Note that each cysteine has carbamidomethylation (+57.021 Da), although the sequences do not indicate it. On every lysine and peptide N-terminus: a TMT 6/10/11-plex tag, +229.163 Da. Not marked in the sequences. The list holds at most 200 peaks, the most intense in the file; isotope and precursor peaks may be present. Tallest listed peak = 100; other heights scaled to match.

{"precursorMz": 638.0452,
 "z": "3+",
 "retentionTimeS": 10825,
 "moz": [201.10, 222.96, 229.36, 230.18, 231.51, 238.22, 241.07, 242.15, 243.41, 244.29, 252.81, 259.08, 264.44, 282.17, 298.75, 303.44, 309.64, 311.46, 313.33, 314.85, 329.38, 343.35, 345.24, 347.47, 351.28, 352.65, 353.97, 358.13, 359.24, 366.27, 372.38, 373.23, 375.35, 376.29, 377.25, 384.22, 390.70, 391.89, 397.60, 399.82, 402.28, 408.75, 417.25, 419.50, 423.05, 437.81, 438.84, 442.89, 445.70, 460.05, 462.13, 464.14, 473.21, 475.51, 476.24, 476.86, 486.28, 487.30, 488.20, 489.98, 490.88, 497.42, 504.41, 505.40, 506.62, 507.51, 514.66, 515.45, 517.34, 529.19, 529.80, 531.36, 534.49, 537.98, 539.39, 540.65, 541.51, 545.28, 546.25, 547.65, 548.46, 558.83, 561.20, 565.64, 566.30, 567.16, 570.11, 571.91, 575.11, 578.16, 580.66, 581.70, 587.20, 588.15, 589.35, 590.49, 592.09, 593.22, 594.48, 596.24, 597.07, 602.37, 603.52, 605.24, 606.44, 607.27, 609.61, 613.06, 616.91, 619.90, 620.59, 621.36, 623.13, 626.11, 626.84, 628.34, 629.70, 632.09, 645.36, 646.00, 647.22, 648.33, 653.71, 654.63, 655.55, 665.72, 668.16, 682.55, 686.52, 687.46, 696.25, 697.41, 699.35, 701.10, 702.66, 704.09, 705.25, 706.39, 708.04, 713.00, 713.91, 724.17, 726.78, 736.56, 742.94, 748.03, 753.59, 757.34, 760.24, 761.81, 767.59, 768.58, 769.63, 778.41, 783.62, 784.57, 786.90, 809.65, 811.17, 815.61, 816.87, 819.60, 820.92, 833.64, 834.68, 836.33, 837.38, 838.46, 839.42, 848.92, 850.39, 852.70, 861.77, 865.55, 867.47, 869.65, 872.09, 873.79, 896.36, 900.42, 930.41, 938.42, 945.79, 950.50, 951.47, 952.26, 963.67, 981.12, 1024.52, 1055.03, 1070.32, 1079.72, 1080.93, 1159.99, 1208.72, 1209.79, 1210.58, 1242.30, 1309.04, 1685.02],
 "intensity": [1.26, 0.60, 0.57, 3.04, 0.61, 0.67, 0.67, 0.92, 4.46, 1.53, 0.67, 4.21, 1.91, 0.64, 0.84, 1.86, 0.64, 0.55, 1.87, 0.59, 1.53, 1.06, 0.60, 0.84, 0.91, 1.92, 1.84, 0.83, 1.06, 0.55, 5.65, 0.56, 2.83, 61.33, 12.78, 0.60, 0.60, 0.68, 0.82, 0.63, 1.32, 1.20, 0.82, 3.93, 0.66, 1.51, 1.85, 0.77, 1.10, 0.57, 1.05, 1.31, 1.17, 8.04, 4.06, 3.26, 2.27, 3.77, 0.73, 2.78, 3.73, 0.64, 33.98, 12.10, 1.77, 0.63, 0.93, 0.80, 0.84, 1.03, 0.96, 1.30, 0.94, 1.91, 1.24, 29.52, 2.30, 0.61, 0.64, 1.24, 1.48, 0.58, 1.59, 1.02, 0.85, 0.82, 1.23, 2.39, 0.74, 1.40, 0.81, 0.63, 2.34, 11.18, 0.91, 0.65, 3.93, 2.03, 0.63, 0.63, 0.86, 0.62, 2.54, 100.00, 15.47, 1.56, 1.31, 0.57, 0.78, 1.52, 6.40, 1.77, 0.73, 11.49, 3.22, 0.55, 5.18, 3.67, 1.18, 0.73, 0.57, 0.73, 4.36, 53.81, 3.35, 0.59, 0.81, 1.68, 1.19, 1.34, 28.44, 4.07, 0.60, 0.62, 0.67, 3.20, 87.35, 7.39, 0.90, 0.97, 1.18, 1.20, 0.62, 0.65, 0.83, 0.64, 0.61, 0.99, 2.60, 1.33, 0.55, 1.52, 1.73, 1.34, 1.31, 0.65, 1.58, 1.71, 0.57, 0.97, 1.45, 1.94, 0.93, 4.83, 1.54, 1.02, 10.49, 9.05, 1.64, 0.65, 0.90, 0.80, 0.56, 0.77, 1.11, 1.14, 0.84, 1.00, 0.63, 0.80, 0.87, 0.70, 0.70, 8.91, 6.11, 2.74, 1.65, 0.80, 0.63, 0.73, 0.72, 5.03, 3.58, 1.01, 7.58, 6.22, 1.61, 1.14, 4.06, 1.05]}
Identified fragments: 376.29 y1 +K, 504.41 y2 +Q, 833.64 y5 +EVT, 837.38 b5, 950.50 b6 +L, 475.51 b6++, 1079.72 b7 +E, 540.65 b7++, 1208.72 b8 +E, 654.63 b9++ +V, 705.25 b10++ +T, 486.28 y2-H2O, 487.30 y2-NH3, 696.25 b10-H2O++, 605.24 y3 or b8++, 632.09 p-H2O+++, 377.25 y1 isotope, 488.20 y2-NH3 isotope, 505.40 y2 isotope, 834.68 y5 isotope, 951.47 b6 isotope, 1209.79 b8 isotope
Assignment: LFFSILEEVTQK [secure]
PTMs: only the fixed ones
Calculated monoisotopic mass: 1911.1123 Da
Matched intensity: 62%
Cleavages seen: 7 of 11
Protein's organism: Paratrimastix pyriformis
Precursor neutral mass: 1911.114 Da
Residues whose order the peaks leave open: L1-I5

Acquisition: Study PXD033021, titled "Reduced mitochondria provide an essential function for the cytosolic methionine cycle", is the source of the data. The sample analysed here came from Paratrimastix pyriformis. Recorded for this sample: material: cells; tmt channels: differential centrifugation subcellular fractions (LOPIT). The proteins had been digested by trypsin. Spectra were recorded on Orbitrap Fusion using CID fragmentation. Fragments were measured at unit resolution, so match them within 0.5 m/z.